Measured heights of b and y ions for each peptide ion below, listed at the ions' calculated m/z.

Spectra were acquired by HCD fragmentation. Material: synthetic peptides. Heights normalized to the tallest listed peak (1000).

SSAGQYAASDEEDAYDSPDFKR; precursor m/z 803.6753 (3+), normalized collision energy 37
(175.071 200) b2
(175.119 460) y1
(246.108 70) b3
(303.130 110) b4
(303.214 90) y2
(331.685 60) y5^2
(431.188 60) b5
(432.714 30) y7^2
(450.282 480) y3
(549.764 30) y9^2
(565.309 70) y4
(594.252 30) b6
(607.278 50) y10^2
(662.362 410) y5
(736.326 30) b8
(749.394 1000) y6
(837.350 70) y14^2
(864.421 510) y7
(872.868 40) y15^2
(1027.484 380) y8
(1098.521 310) y9
(1213.548 260) y10
(1342.591 170) y11
(1471.634 80) y12
(1586.661 40) y13
(1673.693 50) y14
(1744.730 50) y15

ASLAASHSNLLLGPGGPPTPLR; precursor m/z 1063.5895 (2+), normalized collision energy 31
(175.119 210) y1
(272.160 150) b3
(343.198 130) b4
(385.256 150) y3
(638.326 160) b7
(680.409 210) y6
(725.358 220) b8
(737.430 100) y7
(813.460 120) y16^2
(839.401 160) b9
(891.505 470) y9
(892.494 200) y18^2
(948.526 1000) y10
(952.485 270) b10
(984.555 70) y20^2
(1061.610 490) y11
(1065.569 320) b11
(1174.694 470) y12
(1178.653 290) b12
(1235.674 100) b13
(1287.778 160) y13
(1401.821 200) y14
(1446.770 50) b16
(1488.853 440) y15
(1625.912 150) y16
(1712.944 110) y17
(1783.981 50) y18

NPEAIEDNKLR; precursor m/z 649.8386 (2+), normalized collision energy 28
(175.119 100) y1
(212.103 330) b2
(288.203 70) y2
(341.146 260) b3
(412.183 330) b4
(416.298 20) y3
(444.251 20) y7^2
(479.769 70) y8^2
(525.267 90) b5
(530.341 160) y4
(544.291 220) y9^2
(592.817 1000) y10^2
(645.368 200) y5
(654.309 40) b6
(769.336 20) b7
(774.410 540) y6
(887.495 540) y7
(958.532 660) y8
(1087.574 200) y9
(1124.558 20) b10

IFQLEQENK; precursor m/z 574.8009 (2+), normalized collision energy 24
(147.113 50) y1
(261.160 480) b2
(389.218 340) b3
(390.198 50) y3
(444.725 250) y7^2
(502.302 70) b4
(518.257 450) y4
(631.345 40) b5
(647.299 330) y5
(759.404 20) b6
(760.384 660) y6
(888.446 1000) b7
(1002.489 20) b8
(1035.510 260) y8

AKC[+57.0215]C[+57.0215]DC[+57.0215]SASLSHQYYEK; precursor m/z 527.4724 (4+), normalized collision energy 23
(147.113 40) y1
(200.139 80) b2
(318.117 160) b5^2
(360.170 30) b3
(398.133 160) b6^2
(409.200 30) y10^3
(434.203 30) y6^2
(438.210 40) y11^3
(439.219 30) y3
(441.649 90) b7^2
(477.167 60) b8^2
(477.719 140) y7^2
(491.554 90) y12^3
(520.201 30) b4
(520.683 10) b9^2
(529.896 20) y13^3
(534.261 130) y8^2
(577.777 1000) y9^2
(583.240 40) y14^3
(602.282 30) y4
(613.296 810) y10^2
(635.228 150) b5
(636.583 330) y15^3
(656.812 980) y11^2
(679.282 220) y16^3
(730.341 40) y5
(736.827 170) y12^2
(794.341 40) y13^2
(795.258 50) b6
(834.832 10) b14^2
(867.400 30) y6
(882.290 60) b7
(954.432 60) y7

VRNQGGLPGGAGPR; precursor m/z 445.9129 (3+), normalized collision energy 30
(175.119 20) y1
(256.177 10) b2
(272.172 10) y2
(278.154 20) b5^2
(306.167 1000) y7^2
(306.664 260) b6^2
(329.193 60) y3
(370.220 20) b3
(400.230 40) y4
(457.252 200) y5
(498.278 20) b4
(514.273 730) y6
(555.300 20) b5
(611.326 840) y7
(612.321 750) b6
(725.405 510) b7

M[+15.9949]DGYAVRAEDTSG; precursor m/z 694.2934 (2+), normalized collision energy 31
(163.071 500) y2
(263.070 1000) b2
(264.119 150) y3
(320.091 580) b3
(440.703 40) b8^2
(483.154 160) b4
(505.224 80) b9^2
(554.192 120) b5
(562.737 180) b10^2
(613.261 130) b11^2
(735.327 480) y7
(809.361 80) b7
(834.395 470) y8
(880.398 80) b8
(905.432 790) y9
(1009.441 160) b9
(1068.496 260) y10
(1124.468 260) b10
(1125.517 570) y11
(1225.515 120) b11
(1240.544 160) y12

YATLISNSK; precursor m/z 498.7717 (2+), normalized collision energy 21
(234.145 20) y2
(235.108 660) b2
(331.198 20) y6^2
(336.155 240) b3
(348.188 50) y3
(381.721 160) y7^2
(435.220 340) y4
(449.239 90) b4
(548.304 570) y5
(562.324 60) b5
(649.356 10) b6
(661.388 300) y6
(762.436 1000) y7
(833.473 160) y8

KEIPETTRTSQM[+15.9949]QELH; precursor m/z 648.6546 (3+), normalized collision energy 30
(156.077 600) y1
(258.145 90) b2
(269.161 160) y2
(371.229 430) b3
(398.203 20) y3
(636.333 20) b11^2
(673.297 10) y5
(674.320 50) y11^2
(709.851 50) b12^2
(738.841 30) y12^2
(773.880 20) b13^2
(787.367 1000) y13^2
(838.401 100) b14^2
(843.909 240) y14^2
(894.943 100) b15^2
(908.431 190) y15^2

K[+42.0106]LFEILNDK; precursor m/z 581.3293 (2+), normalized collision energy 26
(147.113 20) y1
(262.140 40) y2
(284.197 390) b2
(376.183 100) y3
(431.265 120) b3
(489.267 140) y4
(560.308 80) b4
(602.351 130) y5
(673.392 60) b5
(731.393 200) y6
(786.476 20) b6
(878.462 1000) y7
(991.546 140) y8
(1015.546 10) b8

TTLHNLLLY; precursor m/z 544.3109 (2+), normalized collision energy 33
(182.081 850) y1
(203.103 20) b2
(284.148 10) b5^2
(295.165 370) y2
(340.690 80) b6^2
(397.232 40) b7^2
(453.246 120) b4
(567.289 280) b5
(680.373 1000) b6
(793.457 920) b7
(906.541 140) b8

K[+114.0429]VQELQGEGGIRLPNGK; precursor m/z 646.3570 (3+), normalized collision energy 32
(147.113 350) y1
(204.134 250) y2
(318.177 80) y3
(342.214 320) b2
(415.230 360) y4
(456.275 220) y9^2
(470.272 310) b3
(520.796 120) y10^2
(528.314 120) y5
(549.307 420) y11^2
(599.315 270) b4
(613.336 300) y12^2
(669.878 510) y13^2
(684.415 220) y6
(705.378 70) b12^2
(712.399 200) b5
(734.399 470) y14^2
(761.920 50) b13^2
(797.499 80) y7
(798.429 890) y15^2
(847.963 390) y16^2
(854.521 150) y8
(911.542 770) y9
(1040.585 170) y10
(1097.606 1000) y11
(1225.665 330) y12
(1338.749 180) y13
(1467.791 60) y14